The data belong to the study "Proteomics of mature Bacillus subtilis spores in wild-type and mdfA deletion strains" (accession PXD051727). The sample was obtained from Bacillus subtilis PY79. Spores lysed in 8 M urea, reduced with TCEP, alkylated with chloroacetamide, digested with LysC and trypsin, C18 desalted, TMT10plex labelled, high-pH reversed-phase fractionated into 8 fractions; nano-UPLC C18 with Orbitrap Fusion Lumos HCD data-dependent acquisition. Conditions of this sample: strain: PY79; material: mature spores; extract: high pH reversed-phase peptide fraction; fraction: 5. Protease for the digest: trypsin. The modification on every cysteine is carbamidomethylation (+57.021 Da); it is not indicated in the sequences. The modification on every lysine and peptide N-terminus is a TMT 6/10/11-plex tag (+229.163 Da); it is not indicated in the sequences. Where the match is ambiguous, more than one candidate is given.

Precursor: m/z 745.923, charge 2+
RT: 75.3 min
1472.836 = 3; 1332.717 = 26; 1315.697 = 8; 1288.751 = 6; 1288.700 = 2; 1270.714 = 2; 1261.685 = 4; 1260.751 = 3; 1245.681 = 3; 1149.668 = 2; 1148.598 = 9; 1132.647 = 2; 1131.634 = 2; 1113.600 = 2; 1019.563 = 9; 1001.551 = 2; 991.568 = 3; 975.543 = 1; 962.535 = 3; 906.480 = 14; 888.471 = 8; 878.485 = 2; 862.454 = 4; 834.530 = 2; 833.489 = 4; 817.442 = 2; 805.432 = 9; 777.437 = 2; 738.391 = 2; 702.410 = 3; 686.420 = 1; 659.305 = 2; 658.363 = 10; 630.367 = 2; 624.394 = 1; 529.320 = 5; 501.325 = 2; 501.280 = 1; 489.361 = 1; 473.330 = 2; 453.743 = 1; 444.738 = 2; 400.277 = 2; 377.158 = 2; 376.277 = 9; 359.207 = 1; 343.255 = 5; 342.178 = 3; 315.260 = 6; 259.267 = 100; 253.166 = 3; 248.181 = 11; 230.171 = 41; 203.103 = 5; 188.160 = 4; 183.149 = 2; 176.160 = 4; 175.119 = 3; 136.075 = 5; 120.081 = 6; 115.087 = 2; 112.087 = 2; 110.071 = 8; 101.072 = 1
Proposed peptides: {"LGEEFTLIRPS": 0.99}
Modifications: only the fixed ones
Chemical formula: C65[13C]4H112N15[15N]O20
Calculated monoisotopic mass: 1489.8343 Da
Intensity explained: 42%
Backbone bonds with an ion: 9 of 10
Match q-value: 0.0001
From protein: Uncharacterized protein YwrF (ywrF, O05220)
Neutral mass: 1489.831 Da
Order not fixed by the main ion series: P10-S11
Ions assigned:
1472.836 = 3 (unknown); 1332.717 = 26 (unknown); 1315.697 = 8 (unknown); 1288.751 = 6 (b9); 1288.700 = 2 (unknown); 1270.714 = 2 (unknown); 1261.685 = 4 (unknown); 1260.751 = 3 (a9); 1245.681 = 3 (unknown); 1149.668 = 2 (unknown); 1148.598 = 9 (y10); 1132.647 = 2 (b8); 1131.634 = 2 (unknown); 1113.600 = 2 (unknown); 1019.563 = 9 (b7); 1001.551 = 2 (b7-H2O); 991.568 = 3 (a7); 975.543 = 1 (unknown); 962.535 = 3 (y8); 906.480 = 14 (b6); 888.471 = 8 (b6-H2O); 878.485 = 2 (a6); 862.454 = 4 (unknown); 834.530 = 2 (unknown); 833.489 = 4 (y7); 817.442 = 2 (unknown); 805.432 = 9 (b5); 777.437 = 2 (a5); 738.391 = 2 (unknown); 702.410 = 3 (unknown); 686.420 = 1 (y6); 659.305 = 2 (unknown); 658.363 = 10 (b4); 630.367 = 2 (a4); 624.394 = 1 (unknown); 529.320 = 5 (b3); 501.325 = 2 (a3); 501.280 = 1 (unknown); 489.361 = 1 (unknown); 473.330 = 2 (unknown); 453.743 = 1 (unknown); 444.738 = 2 (unknown); 400.277 = 2 (b2); 377.158 = 2 (unknown); 376.277 = 9 (unknown); 359.207 = 1 (y3); 343.255 = 5 (b1); 342.178 = 3 (y3-NH3); 315.260 = 6 (a1); 259.267 = 100 (unknown); 253.166 = 3 (unknown); 248.181 = 11 (unknown); 230.171 = 41 (intact tag); 203.103 = 5 (y2); 188.160 = 4 (unknown); 183.149 = 2 (unknown); 176.160 = 4 (unknown); 175.119 = 3 (unknown); 136.075 = 5 (unknown); 120.081 = 6 (imm F); 115.087 = 2 (unknown); 112.087 = 2 (imm R-NH3); 110.071 = 8 (unknown); 101.072 = 1 (unknown)